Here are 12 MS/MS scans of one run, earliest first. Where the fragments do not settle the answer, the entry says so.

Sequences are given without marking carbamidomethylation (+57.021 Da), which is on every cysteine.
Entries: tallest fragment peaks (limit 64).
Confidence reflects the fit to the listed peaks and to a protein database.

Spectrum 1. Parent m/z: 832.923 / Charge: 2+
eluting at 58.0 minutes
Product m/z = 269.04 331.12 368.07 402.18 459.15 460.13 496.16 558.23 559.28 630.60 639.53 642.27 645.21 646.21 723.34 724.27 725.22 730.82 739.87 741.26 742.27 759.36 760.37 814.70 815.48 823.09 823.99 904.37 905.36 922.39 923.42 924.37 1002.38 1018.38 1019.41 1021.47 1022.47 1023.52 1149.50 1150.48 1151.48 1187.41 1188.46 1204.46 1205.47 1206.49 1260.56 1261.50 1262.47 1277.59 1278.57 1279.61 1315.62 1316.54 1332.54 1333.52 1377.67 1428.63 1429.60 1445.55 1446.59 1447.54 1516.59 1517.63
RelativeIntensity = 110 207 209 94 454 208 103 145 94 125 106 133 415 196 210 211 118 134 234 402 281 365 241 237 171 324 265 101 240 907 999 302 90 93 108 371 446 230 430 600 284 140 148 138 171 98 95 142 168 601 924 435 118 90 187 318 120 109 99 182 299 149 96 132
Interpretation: GQTVQQVYN[Deamidated]SVGALAK at M+1 - fairly high, 90%
Modified residues: deamidation on N9; Molecular formula: C72H118N20O25; Matched intensity: 65%
Fragment ions:
y9 923.42
y12 1278.57
y11 1150.48
y5 459.15
y10 1022.47
y12 isotope 1279.61
y7 645.21
b7 741.26
parent-H2O^2+ 823.09
b13 1333.52
y9 isotope 924.37
b14 1446.59
y11 isotope 1151.48
y9-H2O 905.36
y14^2+ 739.87
y10 isotope 1023.52
b7-NH3 724.27
b7-H2O 723.34
b4-H2O 368.07
y3 331.12
y7 isotope 646.21
b11 1205.47
b12 1262.47
b14 isotope 1447.54
b11-NH3 1188.46
y6 558.23
y12-NH3 1261.50
b11-H2O 1187.41
b6 642.27
b15 1517.63
y13 1377.67
b7-NH3 isotope 725.22
b3-H2O 269.04
b14-H2O 1428.63
b9 1019.41
b5-H2O 496.16
b8 904.37
b11 isotope 1206.49
y12-H2O 1260.56
y4 402.18
b9-NH3 1002.38

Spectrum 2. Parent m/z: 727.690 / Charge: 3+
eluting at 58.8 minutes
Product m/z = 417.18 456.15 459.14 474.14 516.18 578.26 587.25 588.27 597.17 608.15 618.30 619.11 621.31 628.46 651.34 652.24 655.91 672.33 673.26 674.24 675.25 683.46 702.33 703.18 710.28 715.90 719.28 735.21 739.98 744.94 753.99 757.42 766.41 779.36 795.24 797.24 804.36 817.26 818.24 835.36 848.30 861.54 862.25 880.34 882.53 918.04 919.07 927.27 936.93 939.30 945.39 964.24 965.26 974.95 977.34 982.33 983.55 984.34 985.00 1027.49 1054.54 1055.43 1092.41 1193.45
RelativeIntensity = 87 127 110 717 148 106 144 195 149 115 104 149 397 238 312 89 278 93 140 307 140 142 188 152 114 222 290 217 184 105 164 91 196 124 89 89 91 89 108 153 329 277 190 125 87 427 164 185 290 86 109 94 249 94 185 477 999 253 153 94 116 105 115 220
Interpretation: TLMLNEDKPADDYSAVLQ[Deamidated]R at M+1 - fairly high, 90%
Modified residues: deamidation on Q18; Molecular formula: C93H150N24O34S; Matched intensity: 31%
Fragment ions:
y17^2+ 983.55
y16^2+ 918.04
y6 674.24
y15^2+ 861.54
b6 702.33
y13^2+ 739.98
b13^2+ 753.99
y4 516.18
y5 587.25
y6 isotope 675.25
b4 459.14
b8 945.39
y11^2+ 618.30
b12^2+ 672.33
y14^2+ 804.36
b7 817.26
b16^2+ 882.53
y3 417.18
b17^2+ 939.30

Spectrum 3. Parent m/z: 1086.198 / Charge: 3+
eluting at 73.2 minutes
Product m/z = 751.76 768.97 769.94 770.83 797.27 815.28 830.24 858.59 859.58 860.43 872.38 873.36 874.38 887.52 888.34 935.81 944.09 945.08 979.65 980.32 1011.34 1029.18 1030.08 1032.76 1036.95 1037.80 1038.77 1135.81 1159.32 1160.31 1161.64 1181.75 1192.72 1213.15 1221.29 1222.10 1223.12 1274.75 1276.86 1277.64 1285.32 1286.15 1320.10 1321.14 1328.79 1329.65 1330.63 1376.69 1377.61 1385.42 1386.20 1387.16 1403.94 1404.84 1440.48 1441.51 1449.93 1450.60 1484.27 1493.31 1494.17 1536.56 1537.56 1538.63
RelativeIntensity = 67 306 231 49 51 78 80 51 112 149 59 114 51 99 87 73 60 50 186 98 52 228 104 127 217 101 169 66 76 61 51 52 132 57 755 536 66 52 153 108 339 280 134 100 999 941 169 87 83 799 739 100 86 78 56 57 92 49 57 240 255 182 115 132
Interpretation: AAQ[Deamidated]SQLSQGDLVVAIDGVNTDTMTHLEAQNK at M+1 - medium, 75% or AAQSQLSQGDLVVAIDGVN[Deamidated]TDTMTHLEAQNK at M+1 - very low, 5%
Fragment ions, assuming the first:
y25^2+ 1328.79
y26^2+ 1385.42
y23^2+ 1221.29
y24^2+ 1285.32
y19^2+ 1029.18
y18^2+ 979.65
y29^3+ 1038.77
y22^2+ 1192.72
y16^2+ 887.52
y15^2+ 830.24
b8 815.28
y17^2+ 944.09
b9 872.38

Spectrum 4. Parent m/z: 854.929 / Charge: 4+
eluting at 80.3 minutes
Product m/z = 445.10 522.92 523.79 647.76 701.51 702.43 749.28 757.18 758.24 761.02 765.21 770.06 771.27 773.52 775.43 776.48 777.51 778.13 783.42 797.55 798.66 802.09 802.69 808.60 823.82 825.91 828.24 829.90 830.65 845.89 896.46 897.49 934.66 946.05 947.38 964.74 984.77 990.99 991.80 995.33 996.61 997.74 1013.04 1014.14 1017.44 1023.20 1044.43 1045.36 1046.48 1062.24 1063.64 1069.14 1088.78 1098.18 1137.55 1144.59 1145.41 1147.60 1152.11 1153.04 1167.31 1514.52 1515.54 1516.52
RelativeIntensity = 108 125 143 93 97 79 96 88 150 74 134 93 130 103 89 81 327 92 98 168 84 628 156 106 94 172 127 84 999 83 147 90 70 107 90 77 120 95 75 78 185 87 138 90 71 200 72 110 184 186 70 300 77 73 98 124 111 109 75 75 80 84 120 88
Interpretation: VIHDNFGIVEGLMTTVHAITATQKTVDGPS[Phospho]GK - very low, 20% or VIHDNFGIVEGLMTTVHAIT[Phospho]ATQKTVDGPSGK - very low, 20% or VIHDNFGIVEGLMTTVHAITATQKT[Phospho]VDGPSGK - very low, 20% or VIHDNFGIVEGLMTTVHAITAT[Phospho]QKTVDGPSGK - very low, 20%
Fragment ions, assuming the first:
parent-H3PO4^4+ 830.65
y23-H2O^3+ 802.09
y15^2+ 777.51
y30^3+ 1069.14
y20^2+ 1062.24
y19^2+ 996.61
b8 896.46
y20-H3PO4^2+ 1013.04
y22^3+ or b7-H2O 765.21
y18^2+ 946.05
b7 783.42
b12^2+ 647.76
b8 isotope 897.49
y16^2+ 845.89
b9 995.33
b22-H2O^2+ 1152.11
y22-H3PO4^2+ 1098.18

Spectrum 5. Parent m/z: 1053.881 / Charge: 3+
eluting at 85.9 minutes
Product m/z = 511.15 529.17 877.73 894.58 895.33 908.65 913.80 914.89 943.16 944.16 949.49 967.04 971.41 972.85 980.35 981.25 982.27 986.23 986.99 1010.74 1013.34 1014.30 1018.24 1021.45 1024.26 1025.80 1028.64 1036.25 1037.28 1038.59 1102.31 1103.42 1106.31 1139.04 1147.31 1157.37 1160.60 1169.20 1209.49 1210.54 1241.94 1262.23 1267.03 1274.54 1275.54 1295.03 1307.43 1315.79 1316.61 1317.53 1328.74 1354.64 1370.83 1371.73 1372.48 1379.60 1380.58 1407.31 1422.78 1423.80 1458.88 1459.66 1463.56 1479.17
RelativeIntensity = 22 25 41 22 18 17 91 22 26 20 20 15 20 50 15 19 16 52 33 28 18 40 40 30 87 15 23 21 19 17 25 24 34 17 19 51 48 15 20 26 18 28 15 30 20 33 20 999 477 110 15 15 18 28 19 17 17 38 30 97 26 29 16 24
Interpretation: ELASQPDVDGFLVGGASLKPEFVDIIN[Deamidated]AKQ at M+1 - fairly high, 90%
Modified residues: deamidation on N27; Molecular formula: C142H224N34O47; Matched intensity: 36%
Fragment ions:
y25^2+ 1315.79
b27^2+ 1407.31
y11 1274.54
b13 1371.73
y28^2+ 1458.88
b5 529.17
y17^2+ 894.58
y11 isotope 1275.54

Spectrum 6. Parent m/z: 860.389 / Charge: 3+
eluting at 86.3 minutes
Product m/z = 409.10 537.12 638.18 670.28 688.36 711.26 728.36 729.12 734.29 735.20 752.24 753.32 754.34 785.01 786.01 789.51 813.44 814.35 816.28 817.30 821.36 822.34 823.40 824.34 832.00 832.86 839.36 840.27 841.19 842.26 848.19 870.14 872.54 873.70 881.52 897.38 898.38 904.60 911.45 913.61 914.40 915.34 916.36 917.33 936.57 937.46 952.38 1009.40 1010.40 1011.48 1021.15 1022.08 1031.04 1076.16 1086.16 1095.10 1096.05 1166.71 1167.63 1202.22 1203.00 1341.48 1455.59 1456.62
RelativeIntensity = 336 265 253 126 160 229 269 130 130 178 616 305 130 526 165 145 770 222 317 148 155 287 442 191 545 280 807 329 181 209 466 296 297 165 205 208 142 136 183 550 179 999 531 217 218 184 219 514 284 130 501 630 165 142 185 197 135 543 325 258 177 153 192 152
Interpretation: no peptide assigned

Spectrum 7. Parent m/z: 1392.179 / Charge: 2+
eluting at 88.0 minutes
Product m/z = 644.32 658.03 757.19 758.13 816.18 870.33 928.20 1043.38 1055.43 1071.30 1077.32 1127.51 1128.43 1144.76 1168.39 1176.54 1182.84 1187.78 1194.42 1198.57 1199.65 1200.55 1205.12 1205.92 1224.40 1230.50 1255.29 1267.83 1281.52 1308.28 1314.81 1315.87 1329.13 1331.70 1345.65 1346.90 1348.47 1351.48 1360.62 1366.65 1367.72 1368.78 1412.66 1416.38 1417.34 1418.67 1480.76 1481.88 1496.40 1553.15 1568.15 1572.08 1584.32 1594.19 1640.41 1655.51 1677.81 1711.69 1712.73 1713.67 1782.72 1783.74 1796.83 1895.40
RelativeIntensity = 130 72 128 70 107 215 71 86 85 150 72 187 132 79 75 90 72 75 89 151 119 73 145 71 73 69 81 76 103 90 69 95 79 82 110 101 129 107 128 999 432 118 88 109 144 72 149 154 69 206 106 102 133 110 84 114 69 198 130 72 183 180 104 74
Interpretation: DCVGPEVENACAN[Deamidated]PAAGTVILLENLR - low, 50% or DCVGPEVENACANPAAGTVILLENLR at M+1 - very low, 25%
Fragment ions, assuming the first:
y13 1366.65
y13 isotope 1367.72
y7 870.33
y10 1127.51
y11 1198.57
b10 1071.30
y23^2+ 1205.12
b13 1417.34
y10 isotope 1128.43
y16 1712.73
y5 644.32
b7 757.19
y11 isotope 1199.65
y22^2+ 1176.54
a10 1043.38
b6 658.03
b7 isotope 758.13
b14-H2O 1496.40

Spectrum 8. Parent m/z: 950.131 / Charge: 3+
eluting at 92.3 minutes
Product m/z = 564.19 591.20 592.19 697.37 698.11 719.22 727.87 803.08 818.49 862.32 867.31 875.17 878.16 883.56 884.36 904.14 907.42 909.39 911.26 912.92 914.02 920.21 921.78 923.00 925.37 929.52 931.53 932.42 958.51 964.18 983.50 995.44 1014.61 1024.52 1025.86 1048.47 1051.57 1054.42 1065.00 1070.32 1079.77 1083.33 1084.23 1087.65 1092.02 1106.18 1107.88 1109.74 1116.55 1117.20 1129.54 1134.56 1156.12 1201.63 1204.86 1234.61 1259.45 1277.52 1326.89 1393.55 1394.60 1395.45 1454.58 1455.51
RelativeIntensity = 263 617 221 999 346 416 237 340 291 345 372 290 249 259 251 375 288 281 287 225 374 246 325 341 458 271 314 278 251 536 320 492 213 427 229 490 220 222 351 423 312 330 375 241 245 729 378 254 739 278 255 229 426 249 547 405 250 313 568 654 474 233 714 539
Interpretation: AYYN[Deamidated]GISLFNNPVPYWEVQPATFR at M+1 - low, 50%
Fragment ions:
b13 1454.58
y11 1393.55
y5 591.20
b13 isotope 1455.51
y11 isotope 1394.60
y6 719.22
b18^2+ 1065.00
y18^2+ 1083.33
y7 818.49
y15^2+ 909.39
b8 883.56
b13^2+ 727.87
y5 isotope 592.19

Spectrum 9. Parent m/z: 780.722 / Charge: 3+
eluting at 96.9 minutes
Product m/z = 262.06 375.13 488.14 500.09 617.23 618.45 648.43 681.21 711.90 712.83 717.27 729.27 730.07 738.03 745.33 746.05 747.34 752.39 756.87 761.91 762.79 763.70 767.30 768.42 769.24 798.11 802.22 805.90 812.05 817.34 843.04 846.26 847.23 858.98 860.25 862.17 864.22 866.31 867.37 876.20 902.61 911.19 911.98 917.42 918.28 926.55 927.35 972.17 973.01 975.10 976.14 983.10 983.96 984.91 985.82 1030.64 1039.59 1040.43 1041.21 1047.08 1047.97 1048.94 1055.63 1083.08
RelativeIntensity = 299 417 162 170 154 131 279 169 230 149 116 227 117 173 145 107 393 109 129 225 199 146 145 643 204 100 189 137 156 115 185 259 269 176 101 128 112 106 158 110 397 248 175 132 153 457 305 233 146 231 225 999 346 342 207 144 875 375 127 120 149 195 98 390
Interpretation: EVAAFAQFGSDLDAATQQ[Deamidated]LLSR at M+1 - medium, 70% or EVAAFAQFGSDLDAATQ[Deamidated]QLLSR at M+1 - very low, 20%
Fragment ions, assuming the first:
b19^2+ 983.10
b20^2+ 1039.59
b18^2+ 926.55
y3 375.13
b15^2+ 747.34
b21^2+ 1083.08
y2 262.06
y7 or b8-H2O 846.26
b14^2+ 711.90
b5-H2O 500.09
y4 488.14
y15^2+ 812.05
y5 617.23
y6 745.33
y8 917.42
b17^2+ 862.17
b7 717.27
b8 864.22
y16^2+ 876.20
b16^2+ 798.11

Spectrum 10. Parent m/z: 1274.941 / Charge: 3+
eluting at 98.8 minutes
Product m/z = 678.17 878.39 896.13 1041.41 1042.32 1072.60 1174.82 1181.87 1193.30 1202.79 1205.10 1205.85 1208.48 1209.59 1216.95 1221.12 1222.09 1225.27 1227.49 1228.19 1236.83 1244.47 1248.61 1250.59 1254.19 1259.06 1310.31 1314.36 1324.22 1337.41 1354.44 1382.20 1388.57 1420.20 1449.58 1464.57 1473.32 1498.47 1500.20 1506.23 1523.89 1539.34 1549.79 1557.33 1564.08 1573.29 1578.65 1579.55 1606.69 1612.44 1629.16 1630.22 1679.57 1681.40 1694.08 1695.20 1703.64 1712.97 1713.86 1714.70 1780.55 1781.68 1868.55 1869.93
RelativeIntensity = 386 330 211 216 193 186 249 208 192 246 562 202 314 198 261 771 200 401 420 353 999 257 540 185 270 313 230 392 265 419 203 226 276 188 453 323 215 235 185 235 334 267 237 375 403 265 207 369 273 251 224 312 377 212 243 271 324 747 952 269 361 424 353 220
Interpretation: N[Deamidated]PWPNVDAHSGVLLQYYGMTEMNYYTVLFGVSR - low, 55% or NPWPN[Deamidated]VDAHSGVLLQYYGMTEMNYYTVLFGVSR - very low, 30% or NPWPNVDAHSGVLLQYYGMTEMNYYTVLFGVSR at M+1 - very low, 10%
Fragment ions, assuming the first:
y32^3+ 1236.83
y30^2+ 1712.97
y12 1449.58
y6 678.17
y14 1679.57
b26^2+ 1523.89
y8 878.39
b29^2+ 1703.64
y25^2+ 1464.57
b28^2+ 1630.22
b13 1388.57
b27^2+ 1573.29
y22^2+ 1324.22
b22-NH3^2+ or b22-H2O^2+ 1244.47
b29-H2O^2+ 1694.08
b23^2+ 1310.31
y9 1041.41
b25^2+ 1473.32
y13 1578.65
b19^2+ 1072.60
y26^2+ 1500.20

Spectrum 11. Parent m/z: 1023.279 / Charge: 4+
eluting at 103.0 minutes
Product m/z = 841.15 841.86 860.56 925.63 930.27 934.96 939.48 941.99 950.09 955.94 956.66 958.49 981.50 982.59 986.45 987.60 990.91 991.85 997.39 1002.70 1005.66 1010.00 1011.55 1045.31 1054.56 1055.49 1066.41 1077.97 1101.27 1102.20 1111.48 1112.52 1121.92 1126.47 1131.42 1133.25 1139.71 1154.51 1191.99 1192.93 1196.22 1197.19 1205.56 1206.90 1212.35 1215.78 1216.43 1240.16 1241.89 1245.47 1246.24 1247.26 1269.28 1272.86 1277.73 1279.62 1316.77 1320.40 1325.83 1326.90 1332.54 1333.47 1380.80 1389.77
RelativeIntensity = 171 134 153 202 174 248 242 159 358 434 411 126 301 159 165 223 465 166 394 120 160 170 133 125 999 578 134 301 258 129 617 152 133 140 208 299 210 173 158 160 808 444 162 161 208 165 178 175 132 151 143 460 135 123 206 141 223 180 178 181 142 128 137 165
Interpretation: LQIAACSNQDPLQGTTGLIPLLGIDVWEHAYYLQYK at M+1 - medium, 70%
Fragment ions:
y17^2+ 1054.56
y20^2+ 1196.22
y18^2+ 1111.48
y28^3+ 1077.97
b18^2+ 934.96
y23^2+ 1325.83
y24^2+ 1389.77
b9 986.45

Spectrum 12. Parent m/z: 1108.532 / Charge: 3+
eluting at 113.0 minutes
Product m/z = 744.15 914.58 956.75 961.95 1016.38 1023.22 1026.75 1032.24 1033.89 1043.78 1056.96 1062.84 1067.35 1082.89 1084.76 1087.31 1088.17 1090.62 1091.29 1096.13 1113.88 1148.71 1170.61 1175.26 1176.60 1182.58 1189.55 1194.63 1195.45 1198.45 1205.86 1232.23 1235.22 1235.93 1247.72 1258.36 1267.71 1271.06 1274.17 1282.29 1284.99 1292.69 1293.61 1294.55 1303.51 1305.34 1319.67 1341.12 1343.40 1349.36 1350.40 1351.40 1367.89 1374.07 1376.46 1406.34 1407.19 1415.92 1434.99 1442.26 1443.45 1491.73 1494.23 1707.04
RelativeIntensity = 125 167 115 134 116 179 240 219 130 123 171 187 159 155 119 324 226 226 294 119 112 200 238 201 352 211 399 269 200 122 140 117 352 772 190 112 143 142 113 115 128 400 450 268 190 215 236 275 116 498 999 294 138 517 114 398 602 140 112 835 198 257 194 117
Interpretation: VEIVAINDPFIDLNYMVYMFQYDSTHGK at M+1 - very low, 35% or VEIVAINDPFIDLN[Deamidated]YMVYMFQYDSTHGK - very low, 15% or VEIVAIN[Deamidated]DPFIDLNYMVYMFQYDSTHGK - very low, 5%
Fragment ions, assuming the first:
y22^2+ 1349.36
y21^2+ 1292.69
y23^2+ 1406.34
y20^2+ 1235.22
b20^2+ or b11-NH3 1194.63
y11 1376.46

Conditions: Proteolysis: trypsin. Tandem mass spectra were obtained by CID. Fragment m/z values are accurate only to about 0.5.